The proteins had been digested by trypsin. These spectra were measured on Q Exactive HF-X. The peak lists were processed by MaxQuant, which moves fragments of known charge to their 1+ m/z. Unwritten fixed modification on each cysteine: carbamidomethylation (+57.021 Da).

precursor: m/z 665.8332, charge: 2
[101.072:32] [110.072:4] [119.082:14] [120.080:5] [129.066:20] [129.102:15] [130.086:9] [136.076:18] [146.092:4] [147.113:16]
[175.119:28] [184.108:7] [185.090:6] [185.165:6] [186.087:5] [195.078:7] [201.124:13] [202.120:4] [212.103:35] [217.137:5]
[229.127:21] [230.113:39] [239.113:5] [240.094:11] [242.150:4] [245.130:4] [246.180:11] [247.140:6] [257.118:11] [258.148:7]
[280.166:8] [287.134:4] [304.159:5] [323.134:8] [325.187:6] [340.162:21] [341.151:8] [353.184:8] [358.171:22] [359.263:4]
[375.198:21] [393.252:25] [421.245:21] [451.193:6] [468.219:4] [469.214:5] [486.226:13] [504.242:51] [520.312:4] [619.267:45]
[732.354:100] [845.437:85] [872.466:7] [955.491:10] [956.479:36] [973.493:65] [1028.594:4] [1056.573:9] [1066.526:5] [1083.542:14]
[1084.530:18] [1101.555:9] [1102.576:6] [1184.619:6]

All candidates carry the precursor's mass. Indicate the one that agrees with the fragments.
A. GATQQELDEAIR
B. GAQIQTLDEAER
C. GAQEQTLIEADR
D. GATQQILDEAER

Option D, GATQQILDEAER. How many b and y ions does each candidate match? 8 for A, 8 for B, 2 for C and 14 for D.

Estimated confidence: 99%
Peak labels: {"175.119": "y(1)+", "304.159": "y(2)+", "375.198": "y(3)+", "504.242": "y(4)+", "619.267": "y(5)+", "732.354": "y(6)+", "845.437": "y(7)+", "973.493": "y(8)+", "1101.555": "y(9)+", "129.066": "b(2)+", "230.113": "b(3)+", "358.171": "b(4)+", "486.226": "b(5)+", "956.479": "b(9)+", "287.134": "y(2)-NH3+", "955.491": "y(8)-H2O+", "1083.542": "y(9)-H2O+", "1084.530": "y(9)-NH3+", "212.103": "b(3)-H2O+", "340.162": "b(4)-H2O+", "341.151": "b(4)-NH3+", "468.219": "b(5)-H2O+", "101.072": "a(2)+", "202.120": "a(3)+", "242.150": "internal-QI"}